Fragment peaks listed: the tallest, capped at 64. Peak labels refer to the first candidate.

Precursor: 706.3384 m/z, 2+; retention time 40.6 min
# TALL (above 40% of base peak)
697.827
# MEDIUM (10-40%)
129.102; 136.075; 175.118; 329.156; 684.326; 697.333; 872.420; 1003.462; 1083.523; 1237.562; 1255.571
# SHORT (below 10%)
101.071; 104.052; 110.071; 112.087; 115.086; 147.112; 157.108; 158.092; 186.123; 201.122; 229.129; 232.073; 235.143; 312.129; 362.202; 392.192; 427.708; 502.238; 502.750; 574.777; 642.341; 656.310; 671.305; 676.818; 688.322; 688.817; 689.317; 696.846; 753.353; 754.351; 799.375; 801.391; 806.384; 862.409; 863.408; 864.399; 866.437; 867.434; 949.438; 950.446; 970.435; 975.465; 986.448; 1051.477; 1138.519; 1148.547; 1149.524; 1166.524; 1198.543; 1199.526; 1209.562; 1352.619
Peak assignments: 104.052 is imm. M | 112.087 is imm. R-NH3 | 136.075 is imm. Y | 157.108 is y1-H2O | 158.092 is y1-NH3 | 175.118 is y1 | 229.129 is y2-NH3 | 312.129 is b3-NH3 | 329.156 is b3 | 392.192 is y3-NH3 | 427.708 is b9-H2O++ | 502.238 is b10++ | 697.333 is precursor-H2O++ | 697.827 is precursor-NH3++ | 799.375 is y7 | 872.420 is b9 | 970.435 is y9 | 975.465 is a10 | 1003.462 is b10 | 1083.523 is y10 | 1166.524 is b11 | 1198.543 is y11 | 1209.562 is a12 | 1237.562 is b12 | 1255.571 is y12
Top hit: RGDIGNTSAMYAR
Reliability: high, 99%
Mods: none | Formula: C57H94N20O20S | Explained intensity: 70% | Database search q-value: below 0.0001 | Neutral mass: 1410.662 Da

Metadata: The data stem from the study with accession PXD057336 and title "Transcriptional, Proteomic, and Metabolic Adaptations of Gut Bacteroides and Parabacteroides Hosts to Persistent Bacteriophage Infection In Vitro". enzyme=trypsin. Setup: Orbitrap Exploris 480, HCD.